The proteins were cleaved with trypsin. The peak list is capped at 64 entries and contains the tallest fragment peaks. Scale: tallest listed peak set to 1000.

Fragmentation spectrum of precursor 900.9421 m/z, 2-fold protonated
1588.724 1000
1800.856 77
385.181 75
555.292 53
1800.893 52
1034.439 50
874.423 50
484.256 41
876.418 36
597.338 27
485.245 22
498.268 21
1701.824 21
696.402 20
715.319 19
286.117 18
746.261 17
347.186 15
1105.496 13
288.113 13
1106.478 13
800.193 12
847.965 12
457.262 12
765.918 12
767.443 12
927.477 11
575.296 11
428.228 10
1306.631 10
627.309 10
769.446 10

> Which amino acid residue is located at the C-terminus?
K = lysine.

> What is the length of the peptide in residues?
The peptide is 17 residues long.

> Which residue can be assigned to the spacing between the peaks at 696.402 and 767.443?
A gap of 71.041 fits alanine (A), residue mass 71.037.

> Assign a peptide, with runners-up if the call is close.
VIPGMVVAC[+57.0215]PSDDIEAK (99%)

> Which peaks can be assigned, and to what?
347.186 = y3 | 575.296 = y5 | 874.423 = y8 | 1034.439 = y9 | 1105.496 = y10 | 1588.724 = y15 | 1701.824 = y16 | 498.268 = b5 | 597.338 = b6 | 696.402 = b7 | 767.443 = b8 | 927.477 = b9 | 286.117 = internal-PGM | 484.256 = internal-PGMVV | 555.292 = internal-PGMVVA

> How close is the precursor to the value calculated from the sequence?
By calculation the m/z is 900.9472, which means an error of -5.6 ppm.

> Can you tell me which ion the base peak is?
m/z: 1588.724 | Ion: y15 | Description: the last 15 residues (PGMVVACPSDDIEAK), charge 1+